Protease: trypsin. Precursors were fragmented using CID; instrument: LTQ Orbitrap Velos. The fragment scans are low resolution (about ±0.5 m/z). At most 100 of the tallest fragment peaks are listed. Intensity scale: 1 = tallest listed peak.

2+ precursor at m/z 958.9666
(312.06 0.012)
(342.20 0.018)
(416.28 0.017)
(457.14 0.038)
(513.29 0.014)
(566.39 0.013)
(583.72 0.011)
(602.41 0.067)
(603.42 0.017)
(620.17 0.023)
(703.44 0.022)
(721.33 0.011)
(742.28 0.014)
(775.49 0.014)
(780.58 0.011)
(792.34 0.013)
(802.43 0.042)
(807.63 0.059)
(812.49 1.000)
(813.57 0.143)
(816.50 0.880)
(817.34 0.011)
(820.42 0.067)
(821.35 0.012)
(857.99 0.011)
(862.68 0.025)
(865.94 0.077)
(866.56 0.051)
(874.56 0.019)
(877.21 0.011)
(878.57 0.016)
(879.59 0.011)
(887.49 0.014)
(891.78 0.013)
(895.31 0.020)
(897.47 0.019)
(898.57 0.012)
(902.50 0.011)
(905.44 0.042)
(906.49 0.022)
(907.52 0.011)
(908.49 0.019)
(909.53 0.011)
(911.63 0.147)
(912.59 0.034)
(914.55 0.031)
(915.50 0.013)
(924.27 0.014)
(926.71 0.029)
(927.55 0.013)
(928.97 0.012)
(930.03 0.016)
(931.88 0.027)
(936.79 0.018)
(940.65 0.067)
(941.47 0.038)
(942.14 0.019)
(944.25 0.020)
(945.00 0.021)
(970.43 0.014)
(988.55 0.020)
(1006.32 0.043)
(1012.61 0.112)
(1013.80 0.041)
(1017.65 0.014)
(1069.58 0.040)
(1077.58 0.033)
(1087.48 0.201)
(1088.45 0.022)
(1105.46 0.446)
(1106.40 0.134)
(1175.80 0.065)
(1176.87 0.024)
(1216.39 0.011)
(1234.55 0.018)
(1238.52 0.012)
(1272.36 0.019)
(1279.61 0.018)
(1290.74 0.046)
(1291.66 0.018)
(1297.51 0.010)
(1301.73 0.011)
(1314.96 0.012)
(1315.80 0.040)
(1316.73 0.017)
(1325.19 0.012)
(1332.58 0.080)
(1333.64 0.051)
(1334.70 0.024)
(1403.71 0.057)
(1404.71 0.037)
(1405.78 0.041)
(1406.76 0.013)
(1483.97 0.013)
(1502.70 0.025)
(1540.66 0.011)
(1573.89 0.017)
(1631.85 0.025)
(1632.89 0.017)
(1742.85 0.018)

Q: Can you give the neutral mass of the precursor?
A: By the relation M = (m/z − 1.00728) × 2, M is 1915.919 Da.

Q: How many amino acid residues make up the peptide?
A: Number of residues: 18.

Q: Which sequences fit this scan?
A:
#1 GEVPEDDYTVPIGEAAVR (99%)

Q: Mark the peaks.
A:
mz,ion
602.41,y6
603.42,y6 M+1
703.44,y13++
812.49,y8
813.57,y8 M+1
816.50,y15++
865.94,y16++
905.44,b8
906.49,b8 M+1
911.63,y9
912.59,y9 M+1
1012.61,y10
1013.80,y10 M+1
1077.58,a10
1087.48,b10-H2O
1088.45,b10-H2O M+1
1105.46,b10
1106.40,b10 M+1
1175.80,y11
1176.87,y11 M+1
1290.74,y12
1291.66,y12 M+1
1315.80,b12
1316.73,b12 M+1
1405.78,y13
1406.76,y13 M+1
1631.85,y15
1632.89,y15 M+1